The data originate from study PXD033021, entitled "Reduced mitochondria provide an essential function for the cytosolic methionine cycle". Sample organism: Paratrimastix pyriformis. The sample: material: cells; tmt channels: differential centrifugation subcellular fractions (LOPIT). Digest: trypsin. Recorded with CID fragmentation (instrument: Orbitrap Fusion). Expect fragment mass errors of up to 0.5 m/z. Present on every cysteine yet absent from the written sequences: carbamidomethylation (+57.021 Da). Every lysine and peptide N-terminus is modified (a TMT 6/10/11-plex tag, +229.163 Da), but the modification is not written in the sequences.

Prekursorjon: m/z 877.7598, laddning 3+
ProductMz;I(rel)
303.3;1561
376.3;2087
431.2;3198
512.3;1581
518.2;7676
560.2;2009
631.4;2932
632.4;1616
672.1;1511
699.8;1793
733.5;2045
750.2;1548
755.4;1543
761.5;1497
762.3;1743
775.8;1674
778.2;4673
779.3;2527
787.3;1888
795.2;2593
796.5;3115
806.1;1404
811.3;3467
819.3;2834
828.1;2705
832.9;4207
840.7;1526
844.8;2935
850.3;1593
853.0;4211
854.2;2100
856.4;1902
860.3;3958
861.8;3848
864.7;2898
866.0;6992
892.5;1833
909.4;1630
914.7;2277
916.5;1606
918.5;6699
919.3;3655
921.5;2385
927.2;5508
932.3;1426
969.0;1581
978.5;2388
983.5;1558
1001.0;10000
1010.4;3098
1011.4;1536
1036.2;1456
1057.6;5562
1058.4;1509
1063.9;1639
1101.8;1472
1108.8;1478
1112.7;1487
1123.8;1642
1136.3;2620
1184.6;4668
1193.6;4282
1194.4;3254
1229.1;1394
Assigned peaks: 303.3 = y3; 431.2 = y4; 518.2 = y5; 631.4 = y6; 632.4 = y6 13C; 778.2 = y7; 779.3 = y7 13C; 811.3 = b13++; 853.0 = b14-H2O++; 861.8 = b14++; 909.4 = y8; 918.5 = b15-H2O++; 927.2 = b15++; 1001.0 = b16++; 1010.4 = y9; 1011.4 = y9 13C; 1057.6 = b17++; 1123.8 = y10; 1136.3 = y21++ or b9; 1184.6 = b20-H2O++; 1193.6 = b20++; 1229.1 = b21++
Suggested sequence: MGMMGGQTLEDQLTMFLSQGAR [90%]
Precursor error: +1.8 ppm
Backbone bonds with an ion: 10 of 21
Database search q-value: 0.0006
Protein match: Fascin-like domain-containing protein (PAPYR_8497, A0ABQ8UF56)
Location: 4-25
Taxon: Paratrimastix pyriformis
Measured neutral mass: 2630.258 Da
Termini: one end was not made by the enzyme